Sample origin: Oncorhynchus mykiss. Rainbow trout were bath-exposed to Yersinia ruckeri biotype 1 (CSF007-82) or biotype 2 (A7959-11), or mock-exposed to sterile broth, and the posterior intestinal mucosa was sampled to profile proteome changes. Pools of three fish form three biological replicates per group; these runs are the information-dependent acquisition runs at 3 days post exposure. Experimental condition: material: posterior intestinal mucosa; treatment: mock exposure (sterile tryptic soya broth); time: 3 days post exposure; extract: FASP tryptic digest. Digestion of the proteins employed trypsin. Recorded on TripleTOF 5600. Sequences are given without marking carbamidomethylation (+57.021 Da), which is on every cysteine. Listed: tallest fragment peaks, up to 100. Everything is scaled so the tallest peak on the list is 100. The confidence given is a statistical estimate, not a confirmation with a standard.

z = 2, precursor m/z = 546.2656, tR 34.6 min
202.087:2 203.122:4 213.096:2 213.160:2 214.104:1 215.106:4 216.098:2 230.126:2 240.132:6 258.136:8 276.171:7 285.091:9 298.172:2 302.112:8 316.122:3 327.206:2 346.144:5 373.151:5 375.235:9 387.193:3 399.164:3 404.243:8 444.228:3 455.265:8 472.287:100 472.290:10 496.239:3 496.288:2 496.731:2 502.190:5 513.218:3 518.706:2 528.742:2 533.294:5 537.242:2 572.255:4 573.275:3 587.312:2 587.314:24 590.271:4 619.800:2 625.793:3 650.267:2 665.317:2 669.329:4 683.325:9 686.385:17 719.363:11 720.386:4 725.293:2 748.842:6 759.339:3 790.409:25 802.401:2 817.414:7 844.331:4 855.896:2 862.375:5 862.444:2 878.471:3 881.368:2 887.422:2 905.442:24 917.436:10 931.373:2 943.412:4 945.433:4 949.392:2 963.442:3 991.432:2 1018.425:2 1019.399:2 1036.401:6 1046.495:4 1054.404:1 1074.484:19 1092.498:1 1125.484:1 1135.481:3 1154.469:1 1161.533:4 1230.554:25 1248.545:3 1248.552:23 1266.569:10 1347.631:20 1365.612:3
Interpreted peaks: 404.24 y(3), 533.29 y(4), 719.36 y(5), 790.41 y(6), 905.44 y(7), 302.11 b(2), 373.15 b(3), 387.19 y(6)-NH3++, 887.42 y(7)-H2O
Top candidate: WDAWEKEK, 0.90
Calculated monoisotopic mass: 1090.5084 Da
Explained intensity: 16%
Bond coverage: 5 of 7
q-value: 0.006
Observed mass: 1090.517 Da
Residues whose order the peaks leave open: K6-K8